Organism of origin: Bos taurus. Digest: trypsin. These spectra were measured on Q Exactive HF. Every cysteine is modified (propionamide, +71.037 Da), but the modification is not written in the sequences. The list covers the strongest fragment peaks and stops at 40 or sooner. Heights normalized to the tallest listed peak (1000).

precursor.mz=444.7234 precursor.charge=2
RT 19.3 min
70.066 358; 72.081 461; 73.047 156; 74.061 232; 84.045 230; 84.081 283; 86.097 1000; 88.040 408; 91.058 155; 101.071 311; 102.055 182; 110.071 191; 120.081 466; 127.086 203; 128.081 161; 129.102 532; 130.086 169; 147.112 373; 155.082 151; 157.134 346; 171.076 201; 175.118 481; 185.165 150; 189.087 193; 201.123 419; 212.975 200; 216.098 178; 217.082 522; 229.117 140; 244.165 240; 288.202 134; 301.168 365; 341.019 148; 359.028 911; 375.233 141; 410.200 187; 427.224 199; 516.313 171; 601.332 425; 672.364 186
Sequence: TDAPESIR
Match confidence: 0.98
Modified residues: none | Elemental formula: C36H61N11O15 | Calculated mass: 887.4349 Da | Mass error: -2.9 ppm | Intensity explained: 41% | Bond coverage: 5 of 7 | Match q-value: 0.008 | Protein: Nucleoside diphosphate kinase homolog 7 (NME7, Q5E9Y9) | Organism: Bos taurus | Residues whose order the peaks leave open: T1-D2, P4-E5
Annotation: 70.066 (imm(P)), 74.061 (a1), 84.045 (imm(E-H2O)), 86.097 (imm(L/I)), 88.040 (imm(D)), 102.055 (imm(E)), 175.118 (y1), 189.087 (a2), 217.082 (b2), 288.202 (y2), 301.168 (y5^2+), 375.233 (y3), 601.332 (y5), 672.364 (y6)